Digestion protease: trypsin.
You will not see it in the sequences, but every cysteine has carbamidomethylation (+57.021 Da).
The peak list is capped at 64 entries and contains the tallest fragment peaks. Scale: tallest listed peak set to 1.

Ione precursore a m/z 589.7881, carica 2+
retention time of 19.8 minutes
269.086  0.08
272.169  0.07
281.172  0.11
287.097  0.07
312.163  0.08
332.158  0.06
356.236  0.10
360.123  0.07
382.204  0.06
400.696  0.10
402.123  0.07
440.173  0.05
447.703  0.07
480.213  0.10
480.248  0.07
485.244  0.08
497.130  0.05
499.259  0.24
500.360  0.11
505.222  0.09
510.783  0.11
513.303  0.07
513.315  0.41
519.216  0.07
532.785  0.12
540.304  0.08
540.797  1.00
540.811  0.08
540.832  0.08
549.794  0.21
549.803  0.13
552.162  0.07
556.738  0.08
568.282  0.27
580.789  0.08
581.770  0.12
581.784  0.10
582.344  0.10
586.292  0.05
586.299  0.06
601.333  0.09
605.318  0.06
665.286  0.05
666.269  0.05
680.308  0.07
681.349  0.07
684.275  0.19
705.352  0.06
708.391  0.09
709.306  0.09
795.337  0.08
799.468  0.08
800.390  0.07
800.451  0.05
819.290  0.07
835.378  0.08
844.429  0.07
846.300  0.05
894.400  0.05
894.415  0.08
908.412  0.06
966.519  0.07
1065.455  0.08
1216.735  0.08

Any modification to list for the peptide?
Yes, the peptide has phosphorylation on S5.

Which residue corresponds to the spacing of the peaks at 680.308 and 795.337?
They sit 115.029 apart, and that matches aspartate (D) (residue mass 115.027).

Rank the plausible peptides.
NRLDS[+79.9663]PQIR
Probability: 99%

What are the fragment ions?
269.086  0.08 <unknown>
272.169  0.07 <unknown>
281.172  0.11 <unknown>
287.097  0.07 <unknown>
312.163  0.08 <unknown>
332.158  0.06 <unknown>
356.236  0.10 <a3>
360.123  0.07 <unknown>
382.204  0.06 <unknown>
400.696  0.10 <unknown>
402.123  0.07 <unknown>
440.173  0.05 <unknown>
447.703  0.07 <unknown>
480.213  0.10 <unknown>
480.248  0.07 <unknown>
485.244  0.08 <unknown>
497.130  0.05 <unknown>
499.259  0.24 <b4>
500.360  0.11 <unknown>
505.222  0.09 <unknown>
510.783  0.11 <unknown>
513.303  0.07 <unknown>
513.315  0.41 <y4>
519.216  0.07 <unknown>
532.785  0.12 <unknown>
540.304  0.08 <unknown>
540.797  1.00 <parent-H3PO4²⁺>
540.811  0.08 <unknown>
540.832  0.08 <unknown>
549.794  0.21 <unknown>
549.803  0.13 <unknown>
552.162  0.07 <unknown>
556.738  0.08 <unknown>
568.282  0.27 <b5-H3PO4>
580.789  0.08 <parent-H2O²⁺>
581.770  0.12 <unknown>
581.784  0.10 <unknown>
582.344  0.10 <y5-H3PO4>
586.292  0.05 <unknown>
586.299  0.06 <unknown>
601.333  0.09 <unknown>
605.318  0.06 <unknown>
665.286  0.05 <unknown>
666.269  0.05 <b5>
680.308  0.07 <y5>
681.349  0.07 <unknown>
684.275  0.19 <unknown>
705.352  0.06 <unknown>
708.391  0.09 <unknown>
709.306  0.09 <unknown>
795.337  0.08 <y6>
799.468  0.08 <unknown>
800.390  0.07 <unknown>
800.451  0.05 <unknown>
819.290  0.07 <unknown>
835.378  0.08 <unknown>
844.429  0.07 <unknown>
846.300  0.05 <unknown>
894.400  0.05 <unknown>
894.415  0.08 <unknown>
908.412  0.06 <y7>
966.519  0.07 <unknown>
1065.455  0.08 <unknown>
1216.735  0.08 <unknown>

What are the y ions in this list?
y4, y5, y6 and y7.

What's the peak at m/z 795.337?
The ion observed at m/z 795.337 is y6. It represents the last 6 residues (DSPQIR), charge 1+.

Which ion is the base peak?
Ion: parent-H3PO4²⁺. m/z: 540.797. Corresponds to the whole peptide after loss of phosphoric acid.